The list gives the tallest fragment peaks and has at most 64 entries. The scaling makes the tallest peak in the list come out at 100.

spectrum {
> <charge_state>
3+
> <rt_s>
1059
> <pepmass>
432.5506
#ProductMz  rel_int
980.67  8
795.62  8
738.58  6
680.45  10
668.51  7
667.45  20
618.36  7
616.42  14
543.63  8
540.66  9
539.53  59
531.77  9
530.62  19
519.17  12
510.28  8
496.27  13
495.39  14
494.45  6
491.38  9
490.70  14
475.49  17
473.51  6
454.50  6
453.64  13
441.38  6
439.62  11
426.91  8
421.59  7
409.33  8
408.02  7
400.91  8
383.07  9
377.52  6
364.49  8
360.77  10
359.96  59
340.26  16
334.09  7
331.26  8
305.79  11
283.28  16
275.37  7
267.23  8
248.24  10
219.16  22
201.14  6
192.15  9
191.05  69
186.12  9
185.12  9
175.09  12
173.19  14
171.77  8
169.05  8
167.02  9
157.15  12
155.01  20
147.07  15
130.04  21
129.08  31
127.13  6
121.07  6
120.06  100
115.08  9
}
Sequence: FAPGQGAGDGYKK - 99%
Precursor error: -0.5 ppm
Matched intensity: 52%
Bonds covered: 9 of 12
Stretches of unproven order: F1-A2, G4-Q5, G10-Y11
Ion assignments:
mz,ion
147.07,y1
275.37,y2
495.39,y4
248.24,y4++
305.79,y5++
667.45,y6
334.09,y6++
738.58,y7
795.62,y8
980.67,y10
490.70,y10++
539.53,y11++
359.96,y11+++
219.16,b2
129.08,y1-H2O
201.14,b2-H2O
191.05,a2
426.91,parent-H2O+++
120.06,imm F
668.51,y6 13C

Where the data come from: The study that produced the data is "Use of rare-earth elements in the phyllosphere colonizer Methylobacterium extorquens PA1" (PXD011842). This sample is of Methylorubrum extorquens PA1 origin. Sample conditions: strain: PA1; material: bacterial cells. Protein digestion was performed with trypsin. The peptide ions were fragmented by HCD; the mass spectrometer was Orbitrap Fusion. Low-resolution MS/MS; allow 0.5 m/z on fragment masses.